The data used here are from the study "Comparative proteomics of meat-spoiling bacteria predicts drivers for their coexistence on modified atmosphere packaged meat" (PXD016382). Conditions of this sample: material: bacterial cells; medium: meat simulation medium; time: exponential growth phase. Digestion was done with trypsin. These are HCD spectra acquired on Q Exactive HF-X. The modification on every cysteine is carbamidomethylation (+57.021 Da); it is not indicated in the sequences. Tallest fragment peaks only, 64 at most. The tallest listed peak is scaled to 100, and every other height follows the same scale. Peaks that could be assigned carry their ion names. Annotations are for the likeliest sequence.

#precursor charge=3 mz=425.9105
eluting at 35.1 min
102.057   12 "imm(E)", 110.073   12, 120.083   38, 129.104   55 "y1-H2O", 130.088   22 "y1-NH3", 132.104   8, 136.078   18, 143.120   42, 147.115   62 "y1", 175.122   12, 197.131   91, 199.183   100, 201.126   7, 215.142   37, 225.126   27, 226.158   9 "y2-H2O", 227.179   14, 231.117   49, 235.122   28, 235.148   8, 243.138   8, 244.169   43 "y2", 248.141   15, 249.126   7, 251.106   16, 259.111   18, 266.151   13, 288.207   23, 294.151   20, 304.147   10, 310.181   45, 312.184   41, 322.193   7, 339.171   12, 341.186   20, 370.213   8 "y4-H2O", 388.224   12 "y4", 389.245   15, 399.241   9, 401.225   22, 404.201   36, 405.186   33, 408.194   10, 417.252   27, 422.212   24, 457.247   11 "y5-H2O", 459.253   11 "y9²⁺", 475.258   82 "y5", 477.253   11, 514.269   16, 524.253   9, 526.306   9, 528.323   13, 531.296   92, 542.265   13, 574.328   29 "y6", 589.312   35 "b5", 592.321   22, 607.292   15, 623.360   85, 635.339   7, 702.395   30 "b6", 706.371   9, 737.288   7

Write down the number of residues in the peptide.
12 residues in total.

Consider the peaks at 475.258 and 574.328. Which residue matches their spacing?
Difference 99.070, in line with valine (V) (residue mass 99.068).

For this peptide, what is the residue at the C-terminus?
That is lysine (K).

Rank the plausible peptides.
- KVMTELVSGSPK - confident

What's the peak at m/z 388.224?
The peak at m/z 388.224 belongs to y4, i.e. the last 4 residues (GSPK), charge 1+.

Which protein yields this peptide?
Universal stress protein (RAK27_15665, A0AAW9JWV2, Carnobacterium maltaromaticum), residues 87 to 98.

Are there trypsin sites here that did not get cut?
After K1; 1 in total.

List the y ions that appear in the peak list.
y1, y2, y4, y5, y6 and y9.